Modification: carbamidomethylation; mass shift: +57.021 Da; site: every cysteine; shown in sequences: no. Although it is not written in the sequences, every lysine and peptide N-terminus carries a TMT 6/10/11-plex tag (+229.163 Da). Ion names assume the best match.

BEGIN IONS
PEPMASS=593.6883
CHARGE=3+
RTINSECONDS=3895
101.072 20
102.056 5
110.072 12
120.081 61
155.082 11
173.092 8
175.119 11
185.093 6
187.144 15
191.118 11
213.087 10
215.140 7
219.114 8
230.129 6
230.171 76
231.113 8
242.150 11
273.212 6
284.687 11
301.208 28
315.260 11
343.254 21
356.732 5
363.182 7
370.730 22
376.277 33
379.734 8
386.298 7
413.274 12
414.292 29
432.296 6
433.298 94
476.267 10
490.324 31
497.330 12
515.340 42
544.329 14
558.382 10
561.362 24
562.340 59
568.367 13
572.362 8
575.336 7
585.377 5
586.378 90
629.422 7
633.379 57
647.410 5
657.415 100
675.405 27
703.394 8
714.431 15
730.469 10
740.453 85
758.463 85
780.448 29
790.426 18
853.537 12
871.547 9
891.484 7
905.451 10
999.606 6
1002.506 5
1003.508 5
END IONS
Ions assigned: 376.277 is y1 +K; 433.298 is y2 +G; 562.340 is y3 +E; 633.379 is y4 +A; 780.448 is y5 +F; 301.208 is b1 +A; 414.292 is b2 +I; 515.340 is b3 +T; 586.378 is b4 +A; 657.415 is b5 +A; 758.463 is b6 +T; 871.547 is b7 +L; 999.606 is b8 +Q; 544.329 is y3-H2O; 891.484 is y6-NH3; 497.330 is b3-H2O; 568.367 is b4-H2O; 740.453 is b6-H2O; 853.537 is b7-H2O; 273.212 is a1; 386.298 is a2; 558.382 is a4; 629.422 is a5; 730.469 is a6; 155.082 is internal TA-H2O; 173.092 is internal TA; 187.144 is internal IT-CO; 191.118 is internal FA-CO; 215.140 is internal IT; 219.114 is internal FA; 242.150 is internal LQ; 101.072 is Q immonium; 102.056 is E immonium; 120.081 is F immonium; 230.171 is tag ion
Peptide call: AITAATLQFAEGK
Conf.: very high
Mass error: +4.9 ppm | Explained intensity: 76% | Cleavages seen: 12 of 12 | Taxon: Mus musculus | Stretches of unproven order: none

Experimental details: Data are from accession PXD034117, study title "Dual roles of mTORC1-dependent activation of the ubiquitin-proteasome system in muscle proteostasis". Taxon: Mus musculus. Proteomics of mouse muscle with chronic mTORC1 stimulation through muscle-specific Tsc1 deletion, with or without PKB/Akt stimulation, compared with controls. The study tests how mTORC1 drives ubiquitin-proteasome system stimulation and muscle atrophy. The sample: material: skeletal muscle. Cleavage enzyme: trypsin. Tandem mass spectra were obtained on Q Exactive HF.